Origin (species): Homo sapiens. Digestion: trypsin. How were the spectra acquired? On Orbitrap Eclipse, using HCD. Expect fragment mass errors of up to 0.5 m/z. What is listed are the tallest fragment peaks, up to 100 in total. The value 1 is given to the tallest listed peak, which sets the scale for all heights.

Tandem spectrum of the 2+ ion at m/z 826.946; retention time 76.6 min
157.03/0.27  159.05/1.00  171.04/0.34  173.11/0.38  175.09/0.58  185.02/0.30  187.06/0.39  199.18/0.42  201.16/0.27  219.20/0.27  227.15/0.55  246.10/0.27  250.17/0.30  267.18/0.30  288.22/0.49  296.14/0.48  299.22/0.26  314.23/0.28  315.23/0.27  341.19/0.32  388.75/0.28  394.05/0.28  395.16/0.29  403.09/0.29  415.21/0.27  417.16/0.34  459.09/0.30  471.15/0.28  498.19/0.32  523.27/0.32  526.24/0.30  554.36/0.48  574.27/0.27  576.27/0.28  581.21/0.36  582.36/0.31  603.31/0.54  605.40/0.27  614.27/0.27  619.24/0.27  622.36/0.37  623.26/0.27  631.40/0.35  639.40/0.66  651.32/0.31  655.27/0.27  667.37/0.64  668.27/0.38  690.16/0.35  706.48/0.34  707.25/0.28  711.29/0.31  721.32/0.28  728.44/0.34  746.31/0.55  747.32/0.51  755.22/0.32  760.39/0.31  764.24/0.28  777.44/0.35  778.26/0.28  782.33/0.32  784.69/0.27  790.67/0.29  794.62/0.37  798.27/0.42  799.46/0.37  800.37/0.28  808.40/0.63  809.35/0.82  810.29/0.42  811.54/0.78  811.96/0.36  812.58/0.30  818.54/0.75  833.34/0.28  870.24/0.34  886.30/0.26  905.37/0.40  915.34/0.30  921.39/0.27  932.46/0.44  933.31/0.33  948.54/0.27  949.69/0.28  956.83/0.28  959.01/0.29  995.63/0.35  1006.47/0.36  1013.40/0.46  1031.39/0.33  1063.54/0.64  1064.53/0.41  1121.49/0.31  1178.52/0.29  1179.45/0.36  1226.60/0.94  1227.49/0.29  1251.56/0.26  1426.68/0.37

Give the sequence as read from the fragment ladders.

The precursor's neutral mass is 1651.877 Da, given m/z 826.946 and charge 2+.

y series, C-terminal residue first, counted from water plus a proton (19.018):
y1 175.09: +156.07 = R
y2 288.22: +113.13 = L/I
y3 403.09: +114.87 = D
y ion 905.37: +502.28 = residues not identified by this step
y ion 1006.47: +101.10 = T
y ion 1063.54: +57.07 = G
y ion 1226.60: +163.06 = Y
y ion 1426.68: +200.08 = perhaps A + E, or C + P, or L/I + S, or T + V (order unknown)
What remains between the final y ion and the whole peptide (MH+)? 226.20 = perhaps E + P, or L/I + L/I (order unknown)

b-ion series, N-terminus onward, starting at 1.007 (a proton):
b2 227.15: +226.14 = perhaps E + P, or L/I + L/I (order unknown)
b3 314.23: +87.08 = S
b ion 948.54: +634.31 = residues not identified by this step

From b 314.23, y 1226.60 and the neutral mass: 113.06 = L/I
From b 948.54, y 905.37 and the neutral mass: 200.02 = perhaps A + E, or C + P, or L/I + S, or T + V (order unknown)
From b 948.54, y 403.09 and the neutral mass: 302.26 = residues not identified by this step

Partial sequence: (226.14 Da)SLYGT(200.02 Da)(302.26 Da)DLR. Leu and Ile weigh the same, so both are written L.

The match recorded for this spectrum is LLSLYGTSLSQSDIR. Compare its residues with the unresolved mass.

The gap of 226.14 is LL, calculated 226.168.
The gap of 200.02 is SL, calculated 200.116.
The gap of 302.26 is SQS, calculated 302.123.
The whole peptide comes to 1651.878 Da, against 1651.877 measured.

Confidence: 99%
Assignments: y1 (175.09), y2 (288.22), y3 (403.09), y8 (905.37), y9 (1006.47), y10 (1063.54), y11 (1226.60), y11^2 (614.27), y13 (1426.68), b2 (227.15), b3 (314.23), b9 (948.54), y1-H2O (157.03), a2 (199.18), y10 isotope (1064.53), y11 isotope (1227.49)